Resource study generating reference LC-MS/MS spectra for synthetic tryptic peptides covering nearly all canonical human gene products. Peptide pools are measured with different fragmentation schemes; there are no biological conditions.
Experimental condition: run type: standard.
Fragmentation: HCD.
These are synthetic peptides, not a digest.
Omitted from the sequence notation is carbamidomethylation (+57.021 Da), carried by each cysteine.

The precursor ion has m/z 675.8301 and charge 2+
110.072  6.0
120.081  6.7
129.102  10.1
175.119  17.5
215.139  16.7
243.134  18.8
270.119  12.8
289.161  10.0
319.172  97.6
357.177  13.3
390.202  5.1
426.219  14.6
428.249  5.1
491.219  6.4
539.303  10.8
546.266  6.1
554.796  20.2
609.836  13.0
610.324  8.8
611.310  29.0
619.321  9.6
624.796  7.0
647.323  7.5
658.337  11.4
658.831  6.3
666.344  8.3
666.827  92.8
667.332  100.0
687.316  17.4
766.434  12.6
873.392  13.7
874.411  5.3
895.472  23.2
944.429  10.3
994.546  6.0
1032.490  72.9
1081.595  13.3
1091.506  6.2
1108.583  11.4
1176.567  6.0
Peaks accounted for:
* 120.08 = immonium F
* 175.12 = y1
* 215.14 = a2
* 243.13 = b2
* 319.17 = y3
* 390.20 = b3
* 491.22 = y5
* 611.31 = y11^2
* 619.32 = a5
* 647.32 = b5
* 666.83 = precursor-18^2
* 667.33 = precursor-18^2 M+1
* 687.32 = y7-17
* 873.39 = y8-17
* 944.43 = y9-17
* 1032.49 = b9
* 1091.51 = y10-17
Proposed peptide: ELFAWGRGDSGR, 0.99
Modified residues: none
Molecular formula: C59H87N19O18
Error: -1.5 ppm
Backbone bonds with an ion: 7 of 11
Neutral mass: 1349.646 Da
Order taken from the database: A4-W5, G6-R7, G8-D9, S10-G11
Likely co-fragmented peptide: LENVENLLHNR/2 at m/z 675.86, with y2 289.16, b3 357.18, y3 426.22, y4 539.30, y6 766.43, y7 895.47, y8 994.55, y9 1108.58